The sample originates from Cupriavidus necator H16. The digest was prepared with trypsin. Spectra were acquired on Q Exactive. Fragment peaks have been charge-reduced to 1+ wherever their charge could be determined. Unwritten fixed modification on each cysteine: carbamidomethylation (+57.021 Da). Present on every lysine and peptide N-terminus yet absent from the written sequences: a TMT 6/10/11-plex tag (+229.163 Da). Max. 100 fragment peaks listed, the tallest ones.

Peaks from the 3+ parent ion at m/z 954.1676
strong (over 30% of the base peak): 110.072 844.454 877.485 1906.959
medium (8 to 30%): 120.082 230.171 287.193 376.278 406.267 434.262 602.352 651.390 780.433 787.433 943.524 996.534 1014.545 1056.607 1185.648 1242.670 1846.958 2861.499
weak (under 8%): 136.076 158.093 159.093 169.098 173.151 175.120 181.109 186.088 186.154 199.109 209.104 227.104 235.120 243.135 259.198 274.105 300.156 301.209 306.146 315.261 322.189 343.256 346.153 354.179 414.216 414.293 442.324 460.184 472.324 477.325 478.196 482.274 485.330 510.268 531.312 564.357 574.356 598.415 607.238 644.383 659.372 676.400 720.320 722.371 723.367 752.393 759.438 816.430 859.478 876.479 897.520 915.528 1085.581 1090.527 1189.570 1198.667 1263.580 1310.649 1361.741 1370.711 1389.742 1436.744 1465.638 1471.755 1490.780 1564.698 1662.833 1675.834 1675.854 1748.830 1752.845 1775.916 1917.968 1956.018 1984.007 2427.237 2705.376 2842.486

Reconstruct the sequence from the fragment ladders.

For precursor m/z 954.1676 and charge 3+: neutral mass 2859.481 Da.

Starting from water plus a proton (19.018), the y series reads from the C-terminus:
y1 376.278: +357.260 = K(+229.16)
y2 477.325: +101.047 = T
y3 564.357: +87.032 = S
y4 651.390: +87.033 = S
y5 780.433: +129.043 = E
y6 877.485: +97.052 = P
y7 1014.545: +137.060 = H
y8 1085.581: +71.036 = A
y9 1198.667: +113.086 = L/I
y11 1370.711: +172.044 = a gap that may be D + G (this step gives no order)
y12 1471.755: +101.044 = T
y14 1675.854: +204.099 = a gap that may be F + G (this step gives no order)
y16 1917.968: +242.114 = a gap that may be E + L/I, or N + Q (this step gives no order)
y ion 2427.237: +509.269 = an unassigned stretch
Final y -> MH+: 433.25 = a gap that may be F + G, after taking off the terminal +229.16 (this step gives no order)

We read the b series from the N-terminus, starting from a proton (1.007):
b1 287.193: +286.186 = G with the terminal +229.16
b2 434.262: +147.069 = F
b3 531.312: +97.050 = P
b4 602.352: +71.040 = A
b5 659.372: +57.020 = G
b6 787.433: +128.061 = Q
b7 844.454: +57.021 = G
b8 943.524: +99.070 = V
b9 1056.607: +113.083 = L/I
b10 1185.648: +129.041 = E
b11 1242.670: +57.022 = G
b12 1389.742: +147.072 = F
b13 1490.780: +101.038 = T
b15 1662.833: +172.053 = a gap that may be D + G (this step gives no order)
b16 1775.916: +113.083 = L/I
b17 1846.958: +71.042 = A
b18 1984.007: +137.049 = H

The steps fix GFPAGQGVLEGFT(172.053 Da)LAHPESSTK, where a mass stands for residues that they leave open. L is written for L/I.

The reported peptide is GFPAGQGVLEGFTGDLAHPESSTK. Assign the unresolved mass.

172.053 = GD (calculated 172.048)
Its calculated mass is 2859.481 Da, and the precursor gives 2859.481.

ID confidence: 99%
Identified fragments:
  376.278 y1
  477.325 y2
  564.357 y3
  651.390 y4
  780.433 y5
  877.485 y6
  1014.545 y7
  1085.581 y8
  1198.667 y9
  1370.711 y11
  1471.755 y12
  1675.854 y14
  1917.968 y16
  2427.237 y22
  287.193 b1
  434.262 b2
  531.312 b3
  602.352 b4
  659.372 b5
  787.433 b6
  844.454 b7
  943.524 b8
  1056.607 b9
  1185.648 b10
  1242.670 b11
  1389.742 b12
  1490.780 b13
  1662.833 b15
  1775.916 b16
  1846.958 b17
  1984.007 b18
  859.478 y6-18
  996.534 y7-18
  259.198 a1
  406.267 a2
  574.356 a4
  759.438 a6
  915.528 a8
  1361.741 a12
  1956.018 a18
  158.093 int(GQ-28)
  169.098 int(PA)
  181.109 int(AH-28)
  186.088 int(GQ)
  199.109 int(PE-28)
  209.104 int(AH)
  227.104 int(PE)
  235.120 int(HP)
  243.135 int(LE)
  274.105 int(TGD)
  300.156 int(LEG)
  306.146 int(GFT)
  322.189 int(LAH)
  354.179 int(PAGQ)
  510.268 int(PAGQGV)
  110.072 imm(H)
  120.082 imm(F)
  230.171 whole tag